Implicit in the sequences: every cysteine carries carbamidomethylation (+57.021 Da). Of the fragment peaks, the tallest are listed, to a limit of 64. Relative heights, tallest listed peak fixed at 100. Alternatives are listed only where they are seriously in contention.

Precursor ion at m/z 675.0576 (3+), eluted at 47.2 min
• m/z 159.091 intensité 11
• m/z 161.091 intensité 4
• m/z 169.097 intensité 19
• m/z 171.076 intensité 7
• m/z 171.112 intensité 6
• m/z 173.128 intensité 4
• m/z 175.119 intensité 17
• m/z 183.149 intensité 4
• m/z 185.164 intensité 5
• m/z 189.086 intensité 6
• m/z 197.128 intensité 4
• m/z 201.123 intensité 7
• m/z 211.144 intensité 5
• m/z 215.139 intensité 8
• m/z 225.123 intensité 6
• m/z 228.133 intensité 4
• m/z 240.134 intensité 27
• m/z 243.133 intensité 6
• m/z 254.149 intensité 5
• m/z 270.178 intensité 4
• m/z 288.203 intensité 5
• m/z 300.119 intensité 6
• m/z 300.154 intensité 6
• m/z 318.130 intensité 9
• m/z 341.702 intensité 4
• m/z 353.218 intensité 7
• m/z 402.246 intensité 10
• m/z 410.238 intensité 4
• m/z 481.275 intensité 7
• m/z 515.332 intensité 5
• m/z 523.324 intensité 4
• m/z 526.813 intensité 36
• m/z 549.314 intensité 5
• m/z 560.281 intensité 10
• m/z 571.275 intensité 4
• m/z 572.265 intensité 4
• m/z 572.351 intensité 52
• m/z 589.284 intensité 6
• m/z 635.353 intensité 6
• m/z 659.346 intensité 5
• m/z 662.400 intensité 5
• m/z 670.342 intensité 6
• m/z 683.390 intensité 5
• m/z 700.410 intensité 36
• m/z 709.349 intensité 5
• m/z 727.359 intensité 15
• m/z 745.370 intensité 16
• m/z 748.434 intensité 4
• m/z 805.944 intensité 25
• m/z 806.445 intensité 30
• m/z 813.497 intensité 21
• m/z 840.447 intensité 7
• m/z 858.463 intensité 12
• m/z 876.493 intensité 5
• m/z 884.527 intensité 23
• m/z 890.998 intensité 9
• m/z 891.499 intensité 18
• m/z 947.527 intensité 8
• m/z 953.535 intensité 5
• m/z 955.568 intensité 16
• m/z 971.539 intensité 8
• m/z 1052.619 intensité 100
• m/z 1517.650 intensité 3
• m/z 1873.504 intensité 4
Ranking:
1) TSELSAVGLLPAALQGINIR (99%)
PTMs: none | Chemical formula: C89H155N25O28 | Theoretical neutral mass: 2022.1473 Da | Mass error: +1.8 ppm | Matched intensity: 74% | Cleavages seen: 15 of 19 | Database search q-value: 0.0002 | Measured neutral mass: 2022.151 Da
Interpreted peaks:
ion	m/z
a2	161.091
internal PA	169.097
b2-18	171.076
internal AV	171.112
internal LS-28	173.128
y1	175.119
internal LP-28	183.149
b2	189.086
internal LS	201.123
internal LP	211.144
internal EL-28	215.139
internal EL-18	225.123
internal IN	228.133
internal PAA	240.134
internal EL	243.133
y2	288.203
b3-18	300.119
b3	318.130
internal LPAA	353.218
y3	402.246
internal PAALQ	481.275
y4	515.332
y10(2+)	526.813
b6-18	571.275
y5	572.351
b6	589.284
b7-18	670.342
y6-17	683.390
y6	700.410
b8-18	727.359
b8	745.370
y7	813.497
b9-18	840.447
b9	858.463
y8	884.527
b10-18	953.535
y9	955.568
b10	971.539
y10	1052.619

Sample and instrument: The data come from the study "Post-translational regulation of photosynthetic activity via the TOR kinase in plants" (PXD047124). organism=Nicotiana benthamiana. Protein digestion was performed with trypsin. Instrument and fragmentation method: Q Exactive, HCD.